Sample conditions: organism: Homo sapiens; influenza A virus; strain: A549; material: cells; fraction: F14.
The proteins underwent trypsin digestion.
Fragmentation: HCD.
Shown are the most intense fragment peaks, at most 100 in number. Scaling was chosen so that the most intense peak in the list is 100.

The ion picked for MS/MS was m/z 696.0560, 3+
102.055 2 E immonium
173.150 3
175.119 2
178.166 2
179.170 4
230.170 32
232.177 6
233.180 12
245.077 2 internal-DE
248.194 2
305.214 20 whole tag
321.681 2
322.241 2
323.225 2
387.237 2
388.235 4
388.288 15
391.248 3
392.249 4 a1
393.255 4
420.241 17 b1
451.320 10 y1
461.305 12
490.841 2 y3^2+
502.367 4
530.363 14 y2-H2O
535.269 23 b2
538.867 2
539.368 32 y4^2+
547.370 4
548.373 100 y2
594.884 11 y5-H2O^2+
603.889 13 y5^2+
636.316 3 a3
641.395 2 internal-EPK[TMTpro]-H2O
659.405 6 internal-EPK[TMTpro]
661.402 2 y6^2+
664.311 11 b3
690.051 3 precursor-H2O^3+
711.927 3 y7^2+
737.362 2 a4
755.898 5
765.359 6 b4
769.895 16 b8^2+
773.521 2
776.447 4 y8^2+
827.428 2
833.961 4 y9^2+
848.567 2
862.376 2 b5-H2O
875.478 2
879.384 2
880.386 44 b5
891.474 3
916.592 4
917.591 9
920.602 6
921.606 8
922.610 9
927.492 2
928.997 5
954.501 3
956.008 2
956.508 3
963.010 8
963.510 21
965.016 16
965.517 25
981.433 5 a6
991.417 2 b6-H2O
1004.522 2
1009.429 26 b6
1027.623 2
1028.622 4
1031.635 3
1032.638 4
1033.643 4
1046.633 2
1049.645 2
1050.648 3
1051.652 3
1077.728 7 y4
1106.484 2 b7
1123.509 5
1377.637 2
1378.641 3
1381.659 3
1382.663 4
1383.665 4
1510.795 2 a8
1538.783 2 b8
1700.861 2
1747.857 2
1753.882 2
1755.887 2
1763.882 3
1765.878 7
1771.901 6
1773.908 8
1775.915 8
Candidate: [TMTpro]-DDETDEPK[TMTpro]PK[TMTpro] - 99%
Mods: a TMTpro tag on the N-terminus, a TMTpro tag on K8 and a TMTpro tag on K10; Precursor mass error: +2.4 ppm; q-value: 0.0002; Protein: Cell division cycle and apoptosis regulator protein 1 (CCAR1, Q8IX12); Position in protein: 819-828; Measured neutral mass: 2085.146 Da; Order not fixed by the main ion series: none